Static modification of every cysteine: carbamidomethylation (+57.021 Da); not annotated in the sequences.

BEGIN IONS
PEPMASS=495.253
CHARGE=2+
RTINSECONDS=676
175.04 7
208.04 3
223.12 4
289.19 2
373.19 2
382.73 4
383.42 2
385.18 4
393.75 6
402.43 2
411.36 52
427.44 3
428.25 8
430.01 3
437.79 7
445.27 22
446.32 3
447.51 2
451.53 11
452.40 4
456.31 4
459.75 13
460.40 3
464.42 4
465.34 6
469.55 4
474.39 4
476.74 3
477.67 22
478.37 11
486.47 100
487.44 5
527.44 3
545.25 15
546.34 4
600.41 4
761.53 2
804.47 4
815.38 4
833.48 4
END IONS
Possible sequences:
  APGFGDNRR | 99%
Elemental formula: C41H64N16O13 | Share of listed intensity explained: 65% | Precursor neutral mass: 988.491 Da
Ion assignments:
175.04 → y1
445.27 → y3
382.73 → y6++
411.36 → y7++
459.75 → y8++
373.19 → b4
545.25 → b6
815.38 → b8
428.25 → y3-NH3
804.47 → y7-NH3
208.04 → b3-H2O
486.47 → p-H2O++
446.32 → y3 iso1
546.34 → b6 iso1

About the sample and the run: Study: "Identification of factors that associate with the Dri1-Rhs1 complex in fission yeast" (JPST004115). The sample was prepared from Schizosaccharomyces pombe. Digestion protease: trypsin. The peptides were measured on LTQ Orbitrap. Fragments were measured at unit resolution, so match them within 0.5 m/z.